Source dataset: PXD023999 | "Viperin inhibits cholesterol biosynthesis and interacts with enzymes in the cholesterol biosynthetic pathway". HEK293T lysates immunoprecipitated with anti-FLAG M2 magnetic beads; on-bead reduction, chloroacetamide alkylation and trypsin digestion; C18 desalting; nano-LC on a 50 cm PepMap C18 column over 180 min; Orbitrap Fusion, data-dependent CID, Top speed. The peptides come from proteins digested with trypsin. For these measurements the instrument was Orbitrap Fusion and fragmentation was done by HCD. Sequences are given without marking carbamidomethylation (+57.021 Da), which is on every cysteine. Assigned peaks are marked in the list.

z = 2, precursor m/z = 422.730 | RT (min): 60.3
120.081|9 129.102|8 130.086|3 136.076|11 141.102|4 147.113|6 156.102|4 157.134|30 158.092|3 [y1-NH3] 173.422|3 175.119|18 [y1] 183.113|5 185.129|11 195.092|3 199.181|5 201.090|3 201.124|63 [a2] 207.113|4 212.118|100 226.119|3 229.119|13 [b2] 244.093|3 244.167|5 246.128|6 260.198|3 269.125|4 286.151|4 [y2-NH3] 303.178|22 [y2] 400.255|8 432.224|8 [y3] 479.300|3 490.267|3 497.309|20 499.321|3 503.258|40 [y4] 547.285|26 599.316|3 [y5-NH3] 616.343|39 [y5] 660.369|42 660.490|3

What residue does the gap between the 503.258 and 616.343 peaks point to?
Difference 113.085, in line with leucine or isoleucine (L/I) (residue mass 113.084).

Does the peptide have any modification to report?
No modification to report.

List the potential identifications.
DLLAEQR
Confidence: almost certain

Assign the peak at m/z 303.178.
It is y2 at m/z 303.178: the last 2 residues (QR), charge 1+.

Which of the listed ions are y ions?
y1, y2, y3, y4 and y5.

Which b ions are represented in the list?
b2.